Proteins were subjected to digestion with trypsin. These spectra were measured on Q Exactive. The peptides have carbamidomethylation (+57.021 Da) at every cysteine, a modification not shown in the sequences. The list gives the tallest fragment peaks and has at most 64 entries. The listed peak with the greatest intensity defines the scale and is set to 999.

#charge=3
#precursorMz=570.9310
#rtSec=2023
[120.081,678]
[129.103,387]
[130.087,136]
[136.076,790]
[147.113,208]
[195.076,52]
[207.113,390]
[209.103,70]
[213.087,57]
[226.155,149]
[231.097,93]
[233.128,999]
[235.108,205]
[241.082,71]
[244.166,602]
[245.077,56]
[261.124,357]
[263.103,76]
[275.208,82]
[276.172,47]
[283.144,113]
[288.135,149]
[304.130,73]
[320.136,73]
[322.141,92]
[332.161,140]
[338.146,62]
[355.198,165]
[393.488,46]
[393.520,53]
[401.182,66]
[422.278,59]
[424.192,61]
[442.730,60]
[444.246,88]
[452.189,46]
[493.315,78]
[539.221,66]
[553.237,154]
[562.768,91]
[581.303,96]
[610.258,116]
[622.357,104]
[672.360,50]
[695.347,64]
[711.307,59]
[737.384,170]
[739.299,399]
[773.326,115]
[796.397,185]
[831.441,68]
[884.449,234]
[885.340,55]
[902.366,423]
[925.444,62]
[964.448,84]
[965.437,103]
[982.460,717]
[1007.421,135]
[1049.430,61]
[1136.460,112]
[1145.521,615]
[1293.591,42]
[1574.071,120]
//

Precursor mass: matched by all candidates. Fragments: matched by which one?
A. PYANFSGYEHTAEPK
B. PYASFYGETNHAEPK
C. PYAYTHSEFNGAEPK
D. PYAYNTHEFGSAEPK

The answer is B.

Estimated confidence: 99%
Annotated peaks: 120.081 -> imm(F) | 129.103 -> y1-H2O | 130.087 -> y1-NH3 | 136.076 -> imm(Y) | 147.113 -> y1 | 207.113 -> int(YA-CO) | 209.103 -> int(HA) | 213.087 -> int(ET-H2O) | 226.155 -> y2-H2O | 231.097 -> int(ET) | 233.128 -> a2 | 235.108 -> int(YA) | 244.166 -> y2 | 261.124 -> b2 | 304.130 -> int(YAS-H2O) | 320.136 -> int(HAE-H2O) | 322.141 -> int(YAS) | 332.161 -> b3 | 338.146 -> int(HAE) | 355.198 -> y3-H2O | 401.182 -> b4-H2O | 424.192 -> int(TNHA) | 444.246 -> y4 | 452.189 -> int(NHAE) | 581.303 -> y5 | 695.347 -> y6 | 796.397 -> y7 | 925.444 -> y8 | 964.448 -> y9-H2O | 965.437 -> y9-NH3 | 982.460 -> y9 | 1145.521 -> y10